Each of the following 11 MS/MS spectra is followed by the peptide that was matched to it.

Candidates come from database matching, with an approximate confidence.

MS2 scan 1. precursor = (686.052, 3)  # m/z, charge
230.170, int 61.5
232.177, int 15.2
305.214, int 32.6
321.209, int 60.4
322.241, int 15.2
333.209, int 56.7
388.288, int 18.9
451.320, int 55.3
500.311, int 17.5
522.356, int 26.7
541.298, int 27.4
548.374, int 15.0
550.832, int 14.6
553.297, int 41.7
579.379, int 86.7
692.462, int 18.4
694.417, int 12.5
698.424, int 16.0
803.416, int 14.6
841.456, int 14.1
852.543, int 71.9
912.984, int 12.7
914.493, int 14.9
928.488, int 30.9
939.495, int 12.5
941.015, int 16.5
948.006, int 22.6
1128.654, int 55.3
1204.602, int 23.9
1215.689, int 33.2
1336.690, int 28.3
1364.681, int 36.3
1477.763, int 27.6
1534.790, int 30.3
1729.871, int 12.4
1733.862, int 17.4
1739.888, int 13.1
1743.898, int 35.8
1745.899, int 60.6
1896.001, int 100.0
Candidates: {"[+304.2071]-K[+304.2071]DFESC[+45.9877]LGAK[+304.2071]": 0.90}
Annotation: 305.214 -> intact tag, 451.320 -> y1, 500.311 -> b3^2+, 522.356 -> y2, 579.379 -> y3, 692.462 -> y4, 803.416 -> b9^2+, 841.456 -> y5, 852.543 -> b2, 928.488 -> y6, 1128.654 -> b4, 1204.602 -> y8, 1215.689 -> b5, 1336.690 -> a6, 1364.681 -> b6, 1477.763 -> b7, 1534.790 -> b8

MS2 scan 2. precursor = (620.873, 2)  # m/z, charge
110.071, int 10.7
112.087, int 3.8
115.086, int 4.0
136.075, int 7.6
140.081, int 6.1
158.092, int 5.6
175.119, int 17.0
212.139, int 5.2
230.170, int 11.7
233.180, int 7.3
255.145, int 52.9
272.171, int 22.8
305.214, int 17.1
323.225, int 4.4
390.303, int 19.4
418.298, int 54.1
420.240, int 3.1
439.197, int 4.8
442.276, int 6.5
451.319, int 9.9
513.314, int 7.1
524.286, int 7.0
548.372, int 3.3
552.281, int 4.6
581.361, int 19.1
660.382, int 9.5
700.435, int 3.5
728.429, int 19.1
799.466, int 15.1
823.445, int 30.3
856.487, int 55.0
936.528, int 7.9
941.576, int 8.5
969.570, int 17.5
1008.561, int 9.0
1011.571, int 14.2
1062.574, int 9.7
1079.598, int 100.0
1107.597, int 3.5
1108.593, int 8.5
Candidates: {"[+304.2071]-IYFAGLPR": 0.99}
Calculated monoisotopic mass: 1239.7300 Da
Share of listed intensity explained: 63%
Residues the ladder does not order: none
Annotation: 112.087 -> imm. R-17, 136.075 -> imm. Y, 158.092 -> y1-17, 175.119 -> y1, 255.145 -> y2-17, 272.171 -> y2, 305.214 -> intact tag, 390.303 -> a1, 418.298 -> b1, 439.197 -> internal YFAG, 442.276 -> y4, 513.314 -> y5, 581.361 -> b2, 660.382 -> y6, 700.435 -> a3, 728.429 -> b3, 799.466 -> b4, 823.445 -> y7, 856.487 -> b5, 941.576 -> a6, 969.570 -> b6

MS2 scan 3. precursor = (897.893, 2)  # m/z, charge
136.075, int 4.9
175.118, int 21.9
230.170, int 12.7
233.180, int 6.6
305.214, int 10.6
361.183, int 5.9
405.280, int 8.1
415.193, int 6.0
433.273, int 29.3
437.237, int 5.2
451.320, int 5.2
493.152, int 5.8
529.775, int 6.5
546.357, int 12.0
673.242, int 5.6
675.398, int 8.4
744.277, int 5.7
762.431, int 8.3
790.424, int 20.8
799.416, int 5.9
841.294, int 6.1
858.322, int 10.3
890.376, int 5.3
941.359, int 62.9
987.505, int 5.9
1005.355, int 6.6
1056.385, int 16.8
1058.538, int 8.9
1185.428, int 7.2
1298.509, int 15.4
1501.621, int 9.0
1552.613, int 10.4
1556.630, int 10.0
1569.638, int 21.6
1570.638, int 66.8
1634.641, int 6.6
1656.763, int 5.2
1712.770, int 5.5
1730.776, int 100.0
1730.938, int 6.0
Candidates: {"[+304.2071]-QLEDM[+15.9949]NAYC[+45.9877]GER": 0.90}
Annotation: 136.075 -> imm. Y, 175.118 -> y1, 305.214 -> intact tag, 361.183 -> y3, 405.280 -> a1, 433.273 -> b1, 493.152 -> y4-17, 546.357 -> b2, 673.242 -> y5, 675.398 -> b3, 744.277 -> y6, 762.431 -> a4, 790.424 -> b4, 841.294 -> y7-17, 858.322 -> y7, 941.359 -> y8-64, 987.505 -> b6-64, 1005.355 -> y8, 1056.385 -> y9-64, 1058.538 -> b7-64, 1185.428 -> y10-64, 1298.509 -> y11-64

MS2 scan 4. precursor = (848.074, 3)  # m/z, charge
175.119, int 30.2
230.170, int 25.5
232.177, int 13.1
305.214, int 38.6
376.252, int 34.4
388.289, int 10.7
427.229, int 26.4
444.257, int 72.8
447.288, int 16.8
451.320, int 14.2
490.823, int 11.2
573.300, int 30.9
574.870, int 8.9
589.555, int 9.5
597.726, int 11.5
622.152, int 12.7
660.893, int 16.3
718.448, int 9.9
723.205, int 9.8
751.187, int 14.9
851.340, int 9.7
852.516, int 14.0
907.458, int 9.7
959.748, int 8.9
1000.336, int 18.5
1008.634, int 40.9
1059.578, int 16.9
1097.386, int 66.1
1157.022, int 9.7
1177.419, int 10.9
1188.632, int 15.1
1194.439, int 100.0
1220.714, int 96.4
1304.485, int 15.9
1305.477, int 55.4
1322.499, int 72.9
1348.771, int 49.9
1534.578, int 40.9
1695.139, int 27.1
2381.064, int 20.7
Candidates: {"[+304.2071]-AAK[+304.2071]EPDQPPC[+45.9877]C[+45.9877]EEPTAR": 0.90}
Annotation: 175.119 -> y1, 305.214 -> intact tag, 376.252 -> b1, 427.229 -> y4-17, 444.257 -> y4, 447.288 -> b2, 573.300 -> y5, 597.726 -> y10^2+, 622.152 -> internal PPC[+45.9877]C[+45.9877]E, 751.187 -> internal PPC[+45.9877]C[+45.9877]EE, 851.340 -> y7, 1000.336 -> y8, 1008.634 -> b4, 1097.386 -> y9, 1177.419 -> y10-17, 1194.439 -> y10, 1220.714 -> b6, 1304.485 -> y11-18, 1305.477 -> y11-17, 1322.499 -> y11, 1348.771 -> b7, 1534.578 -> y13

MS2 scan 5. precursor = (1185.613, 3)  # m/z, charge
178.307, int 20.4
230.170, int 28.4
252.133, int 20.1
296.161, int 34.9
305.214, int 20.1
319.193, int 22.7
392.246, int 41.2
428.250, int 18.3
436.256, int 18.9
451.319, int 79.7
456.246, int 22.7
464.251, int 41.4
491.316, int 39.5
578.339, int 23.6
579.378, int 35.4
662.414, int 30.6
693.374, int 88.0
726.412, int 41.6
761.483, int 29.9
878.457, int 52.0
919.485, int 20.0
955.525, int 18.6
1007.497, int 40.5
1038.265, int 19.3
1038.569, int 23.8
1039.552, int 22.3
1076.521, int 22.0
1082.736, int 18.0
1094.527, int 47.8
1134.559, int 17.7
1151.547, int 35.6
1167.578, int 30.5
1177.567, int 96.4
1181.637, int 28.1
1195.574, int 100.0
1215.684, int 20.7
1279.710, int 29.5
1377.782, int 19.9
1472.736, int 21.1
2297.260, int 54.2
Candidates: {"[+304.2071]-SVSDGQESTPPTPAPTSGIVGALM[+15.9949]EVM[+15.9949]QK[+304.2071]": 0.90}
Calculated monoisotopic mass: 3553.8141 Da
Share of listed intensity explained: 64%
Residues the ladder does not order: S3-D4, G5-Q6, P10-V26
Annotation: 296.161 -> internal TPP, 305.214 -> intact tag, 392.246 -> b1, 451.319 -> y1, 456.246 -> internal PTSGI, 464.251 -> internal PPTPA, 491.316 -> b2, 579.378 -> y2, 662.414 -> y3-64, 693.374 -> b4, 726.412 -> y3, 761.483 -> y4-64, 878.457 -> b6, 1007.497 -> b7, 1076.521 -> b8-18, 1094.527 -> b8, 1167.578 -> a9, 1177.567 -> b9-18, 1195.574 -> b9

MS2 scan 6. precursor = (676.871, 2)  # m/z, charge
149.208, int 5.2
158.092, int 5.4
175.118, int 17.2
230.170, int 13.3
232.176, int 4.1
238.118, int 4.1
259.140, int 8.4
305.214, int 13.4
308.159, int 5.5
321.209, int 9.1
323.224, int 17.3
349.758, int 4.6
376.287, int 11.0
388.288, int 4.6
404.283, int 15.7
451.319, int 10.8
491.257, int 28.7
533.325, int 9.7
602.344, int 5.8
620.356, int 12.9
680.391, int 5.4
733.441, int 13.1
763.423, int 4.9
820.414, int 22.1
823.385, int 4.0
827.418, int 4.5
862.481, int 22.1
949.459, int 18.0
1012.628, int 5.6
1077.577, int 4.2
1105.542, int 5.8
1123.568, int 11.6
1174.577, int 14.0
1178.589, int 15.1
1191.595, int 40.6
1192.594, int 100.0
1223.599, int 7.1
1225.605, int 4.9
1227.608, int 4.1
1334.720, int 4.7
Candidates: {"[+304.2071]-VESLESQTR": 0.99}
Calculated monoisotopic mass: 1351.7268 Da
Share of listed intensity explained: 40%
Residues the ladder does not order: S6-Q7
Annotation: 158.092 -> y1-17, 175.118 -> y1, 259.140 -> y2-17, 305.214 -> intact tag, 376.287 -> a1, 404.283 -> b1, 491.257 -> y4, 533.325 -> b2, 602.344 -> b3-18, 620.356 -> b3, 733.441 -> b4, 820.414 -> y7, 862.481 -> b5, 949.459 -> y8, 1077.577 -> b7

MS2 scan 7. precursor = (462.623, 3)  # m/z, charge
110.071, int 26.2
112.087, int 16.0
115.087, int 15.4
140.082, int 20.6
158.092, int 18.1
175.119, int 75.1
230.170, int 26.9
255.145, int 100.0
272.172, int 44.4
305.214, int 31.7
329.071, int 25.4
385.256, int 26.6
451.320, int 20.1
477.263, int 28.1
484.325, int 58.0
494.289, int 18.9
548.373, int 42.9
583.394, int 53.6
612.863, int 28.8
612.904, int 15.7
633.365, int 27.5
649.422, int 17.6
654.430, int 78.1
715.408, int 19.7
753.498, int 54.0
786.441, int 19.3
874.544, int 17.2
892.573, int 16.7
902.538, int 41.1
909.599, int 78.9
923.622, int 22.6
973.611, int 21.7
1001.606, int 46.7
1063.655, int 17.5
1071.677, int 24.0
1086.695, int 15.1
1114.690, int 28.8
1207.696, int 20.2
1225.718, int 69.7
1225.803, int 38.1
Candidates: {"[+304.2071]-GDRVAVVLPR": 0.99}
Calculated monoisotopic mass: 1384.8475 Da
Share of listed intensity explained: 67%
Residues the ladder does not order: G1-D2
Annotation: 112.087 -> imm. R-17, 158.092 -> y1-17, 175.119 -> y1, 255.145 -> y2-17, 272.172 -> y2, 305.214 -> intact tag, 385.256 -> y3, 477.263 -> b2, 484.325 -> y4, 583.394 -> y5, 633.365 -> b3, 654.430 -> y6, 715.408 -> b4-17, 753.498 -> y7, 786.441 -> b5-17, 874.544 -> a6, 892.573 -> y8-17, 902.538 -> b6, 909.599 -> y8, 973.611 -> a7, 1001.606 -> b7, 1086.695 -> a8, 1114.690 -> b8

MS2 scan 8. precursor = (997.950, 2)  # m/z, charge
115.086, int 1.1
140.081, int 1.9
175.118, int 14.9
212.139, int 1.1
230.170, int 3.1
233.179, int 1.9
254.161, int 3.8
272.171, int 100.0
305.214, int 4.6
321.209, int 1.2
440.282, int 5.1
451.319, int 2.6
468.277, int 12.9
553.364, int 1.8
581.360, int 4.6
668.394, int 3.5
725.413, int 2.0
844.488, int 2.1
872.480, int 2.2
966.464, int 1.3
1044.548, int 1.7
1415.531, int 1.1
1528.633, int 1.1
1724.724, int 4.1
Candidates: {"[+304.2071]-YISGFGNEC[+45.9877]ASEDPR": 0.90}
Annotation: 175.118 -> y1, 254.161 -> y2-18, 272.171 -> y2, 305.214 -> intact tag, 440.282 -> a1, 468.277 -> b1, 553.364 -> a2, 581.360 -> b2, 668.394 -> b3, 725.413 -> b4, 844.488 -> a5, 872.480 -> b5

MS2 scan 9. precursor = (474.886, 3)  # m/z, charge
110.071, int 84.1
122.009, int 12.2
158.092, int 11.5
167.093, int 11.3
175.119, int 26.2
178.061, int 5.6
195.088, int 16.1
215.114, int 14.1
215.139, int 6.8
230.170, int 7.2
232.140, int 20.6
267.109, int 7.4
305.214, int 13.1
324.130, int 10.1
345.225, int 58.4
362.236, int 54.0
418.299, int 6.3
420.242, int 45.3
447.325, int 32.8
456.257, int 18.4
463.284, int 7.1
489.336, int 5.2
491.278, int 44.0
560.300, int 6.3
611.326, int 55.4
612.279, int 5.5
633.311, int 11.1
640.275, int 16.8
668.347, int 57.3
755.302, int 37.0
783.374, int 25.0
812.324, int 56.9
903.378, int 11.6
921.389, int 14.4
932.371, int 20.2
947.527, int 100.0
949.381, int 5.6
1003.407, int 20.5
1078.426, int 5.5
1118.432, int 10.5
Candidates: {"[+304.2071]-DAC[+45.9877]DGHEIGR": 0.90}
Annotation: 110.071 -> imm. H, 158.092 -> y1-17, 167.093 -> internal GH-28, 175.119 -> y1, 195.088 -> internal GH, 215.114 -> y2-17, 232.140 -> y2, 267.109 -> internal HE, 305.214 -> intact tag, 324.130 -> internal GHE, 345.225 -> y3, 420.242 -> b1, 456.257 -> y4-18, 463.284 -> a2, 491.278 -> b2, 611.326 -> y5, 612.279 -> a3, 640.275 -> b3, 668.347 -> y6, 755.302 -> b4, 783.374 -> y7, 812.324 -> b5, 921.389 -> a6, 932.371 -> y8, 949.381 -> b6, 1003.407 -> y9, 1078.426 -> b7

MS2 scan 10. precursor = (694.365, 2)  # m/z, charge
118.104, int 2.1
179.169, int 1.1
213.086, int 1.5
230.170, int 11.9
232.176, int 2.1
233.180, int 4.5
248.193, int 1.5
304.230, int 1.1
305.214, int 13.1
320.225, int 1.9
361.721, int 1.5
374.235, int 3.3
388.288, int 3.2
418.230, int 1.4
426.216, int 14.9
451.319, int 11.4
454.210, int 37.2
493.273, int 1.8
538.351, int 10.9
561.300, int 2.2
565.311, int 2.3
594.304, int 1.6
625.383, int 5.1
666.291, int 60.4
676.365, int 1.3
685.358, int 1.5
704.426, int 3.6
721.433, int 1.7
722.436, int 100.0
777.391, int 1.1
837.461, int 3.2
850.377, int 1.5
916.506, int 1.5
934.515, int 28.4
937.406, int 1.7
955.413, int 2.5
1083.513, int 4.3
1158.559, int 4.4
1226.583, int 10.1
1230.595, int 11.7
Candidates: {"[+304.2071]-C[+45.9877]PDPSSK[+304.2071]": 0.90}
Annotation: 213.086 -> internal PD, 305.214 -> intact tag, 361.721 -> y4^2+, 426.216 -> a1, 451.319 -> y1, 454.210 -> b1, 538.351 -> y2, 625.383 -> y3, 666.291 -> b3, 685.358 -> parent-18^2+, 704.426 -> y4-18, 722.436 -> y4, 837.461 -> y5, 850.377 -> b5, 916.506 -> y6-18, 934.515 -> y6, 937.406 -> b6

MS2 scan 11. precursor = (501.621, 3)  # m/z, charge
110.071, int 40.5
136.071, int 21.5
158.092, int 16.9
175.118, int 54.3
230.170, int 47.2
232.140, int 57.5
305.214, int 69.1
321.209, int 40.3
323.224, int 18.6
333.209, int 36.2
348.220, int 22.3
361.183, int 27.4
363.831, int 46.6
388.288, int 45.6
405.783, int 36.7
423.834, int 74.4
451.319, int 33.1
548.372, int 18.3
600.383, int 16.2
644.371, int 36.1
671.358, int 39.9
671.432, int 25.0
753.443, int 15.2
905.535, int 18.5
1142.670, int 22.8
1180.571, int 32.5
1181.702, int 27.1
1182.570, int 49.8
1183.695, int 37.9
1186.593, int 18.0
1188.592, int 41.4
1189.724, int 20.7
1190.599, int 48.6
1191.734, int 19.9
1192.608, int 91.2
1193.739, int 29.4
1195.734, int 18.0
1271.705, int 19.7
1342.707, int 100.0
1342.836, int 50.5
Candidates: {"[+304.2071]-EFK[+304.2071]EEGR": 0.90}
Calculated monoisotopic mass: 1501.8386 Da
Share of listed intensity explained: 18%
Residues the ladder does not order: E1-E4
Annotation: 158.092 -> y1-17, 175.118 -> y1, 232.140 -> y2, 305.214 -> intact tag, 361.183 -> y3, 1142.670 -> b4, 1271.705 -> b5

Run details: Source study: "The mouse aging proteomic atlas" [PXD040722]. Source organism: Mus musculus. Tissue pulverised in liquid nitrogen; whole-tissue lysate in Laemmli buffer or low-soluble fraction after SDS/water washes; S-Trap trypsin digestion, TMT16plex labelling, high-pH RP fractionation; nano-LC C18 on Orbitrap Fusion Lumos, positive DDA. Cleaved with trypsin. Data were collected on Orbitrap Fusion Lumos.